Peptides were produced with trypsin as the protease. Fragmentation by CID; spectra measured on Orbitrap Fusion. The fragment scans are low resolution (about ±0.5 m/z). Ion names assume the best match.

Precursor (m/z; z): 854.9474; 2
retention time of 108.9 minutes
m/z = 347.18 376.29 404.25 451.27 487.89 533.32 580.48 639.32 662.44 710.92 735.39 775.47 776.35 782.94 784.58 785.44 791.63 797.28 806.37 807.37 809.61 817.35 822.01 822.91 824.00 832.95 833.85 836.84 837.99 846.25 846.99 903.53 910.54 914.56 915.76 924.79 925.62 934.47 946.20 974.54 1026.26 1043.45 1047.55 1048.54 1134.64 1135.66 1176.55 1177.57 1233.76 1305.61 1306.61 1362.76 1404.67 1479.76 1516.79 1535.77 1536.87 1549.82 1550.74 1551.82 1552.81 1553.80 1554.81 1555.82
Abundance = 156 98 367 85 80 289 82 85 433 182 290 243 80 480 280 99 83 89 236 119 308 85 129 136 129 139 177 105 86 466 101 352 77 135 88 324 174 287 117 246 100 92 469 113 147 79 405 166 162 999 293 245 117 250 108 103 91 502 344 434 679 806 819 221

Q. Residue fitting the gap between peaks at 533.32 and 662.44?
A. Gap: 129.12 | Match: glutamate (E) | Residue mass: 129.04

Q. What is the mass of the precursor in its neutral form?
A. The m/z less the proton mass (1.00728), all multiplied by 2, is 1707.880 Da.

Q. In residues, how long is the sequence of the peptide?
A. It contains 12 residues.

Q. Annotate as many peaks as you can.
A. 347.18 (y_3 +TAR), 735.39 (y_6 +C(cam)VE), 806.37 (y_7 +A), 934.47 (y_8 +Q), 1047.55 (y_9 +L), 1176.55 (y_10 +E), 1305.61 (y_11 +E), 404.25 (b_1 +(tmtpro)-V), 533.32 (b_2 +E), 662.44 (b_3 +E), 775.47 (b_4 +L), 903.53 (b_5 +Q), 974.54 (b_6 +A), 1134.64 (b_7 +C(cam)), 1233.76 (b_8 +V), 1362.76 (b_9 +E), 1516.79 (b_11-H2O), 376.29 (a_1), 846.25 (parent-H2O^2+), 776.35 (b_4 isotope), 807.37 (y_7 isotope), 1048.54 (y_9 isotope), 1135.66 (b_7 isotope), 1177.57 (y_10 isotope), 1306.61 (y_11 isotope)

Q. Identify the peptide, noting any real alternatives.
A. (tmtpro)-VEELQAC(cam)VETAR [99%]

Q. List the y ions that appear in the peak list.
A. y3, y6, y7, y8, y9, y10 and y11.

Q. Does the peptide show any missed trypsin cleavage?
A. There are none.